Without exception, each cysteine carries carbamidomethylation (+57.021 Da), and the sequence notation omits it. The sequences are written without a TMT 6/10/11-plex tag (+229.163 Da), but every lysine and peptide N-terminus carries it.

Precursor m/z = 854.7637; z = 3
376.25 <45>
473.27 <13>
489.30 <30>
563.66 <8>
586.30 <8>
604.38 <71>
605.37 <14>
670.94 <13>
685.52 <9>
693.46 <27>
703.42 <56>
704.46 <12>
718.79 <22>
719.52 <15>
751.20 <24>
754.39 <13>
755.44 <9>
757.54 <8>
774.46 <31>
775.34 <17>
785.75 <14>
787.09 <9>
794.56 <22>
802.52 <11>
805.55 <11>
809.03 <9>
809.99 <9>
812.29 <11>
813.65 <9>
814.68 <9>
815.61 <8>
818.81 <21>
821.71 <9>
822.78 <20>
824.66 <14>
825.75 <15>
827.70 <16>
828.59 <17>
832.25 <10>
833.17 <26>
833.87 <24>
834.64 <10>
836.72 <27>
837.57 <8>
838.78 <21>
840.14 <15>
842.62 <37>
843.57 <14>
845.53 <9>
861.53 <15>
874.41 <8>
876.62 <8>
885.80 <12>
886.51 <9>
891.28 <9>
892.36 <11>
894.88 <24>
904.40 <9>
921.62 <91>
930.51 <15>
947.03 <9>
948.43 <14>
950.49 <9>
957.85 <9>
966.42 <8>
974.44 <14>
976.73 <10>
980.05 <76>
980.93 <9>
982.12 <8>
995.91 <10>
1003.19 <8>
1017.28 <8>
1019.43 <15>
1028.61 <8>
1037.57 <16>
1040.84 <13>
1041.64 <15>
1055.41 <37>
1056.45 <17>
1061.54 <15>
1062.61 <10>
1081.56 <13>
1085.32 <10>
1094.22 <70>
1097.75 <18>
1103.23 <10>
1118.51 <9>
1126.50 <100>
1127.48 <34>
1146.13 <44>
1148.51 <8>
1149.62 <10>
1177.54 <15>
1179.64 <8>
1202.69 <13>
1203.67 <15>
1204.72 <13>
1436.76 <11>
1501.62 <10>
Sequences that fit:
1. GSVCDGSYAPDYSLSAVDLK	99%
Mods: only the fixed ones
Chemical formula: C106[13C]8H178N24[15N]2O38S
Calculated monoisotopic mass: 2561.2725 Da
Intensity explained: 53%
Cleavages seen: 12 of 19
Neutral mass: 2561.269 Da
Residues whose order the peaks leave open: G1-V3, C4-S7, P10-Y12
Assigned peaks:
  376.25 y(1)
  489.30 y(2)
  604.38 y(3)
  703.42 y(4)
  774.46 y(5)
  861.53 y(6)
  974.44 y(7)
  1061.54 y(8)
  1436.76 y(11)
  718.79 y(11)^2
  754.39 y(12)^2
  473.27 b(3)
  892.36 b(7)
  1055.41 b(8)
  1126.50 b(9)
  1501.62 b(12)
  751.20 b(12)^2
  894.88 b(15)^2
  930.51 b(16)^2
  980.05 b(17)^2
  1037.57 b(18)^2
  1094.22 b(19)^2
  586.30 y(3)-H2O
  874.41 b(7)-H2O
  842.62 b(14)-H2O^2
  921.62 b(16)-H2O^2
  1028.61 b(18)-H2O^2
  605.37 y(3) isotope
  704.46 y(4) isotope
  775.34 y(5) isotope
  1056.45 b(8) isotope
  1062.61 y(8) isotope
  1127.48 b(9) isotope

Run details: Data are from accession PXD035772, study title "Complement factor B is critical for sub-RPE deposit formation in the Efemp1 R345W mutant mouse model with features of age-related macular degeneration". Organism(s): Mus musculus. Proteins were cut into peptides with trypsin. Instrument and fragmentation method: Orbitrap Fusion Lumos, CID. Fragments were measured at unit resolution, so match them within 0.5 m/z.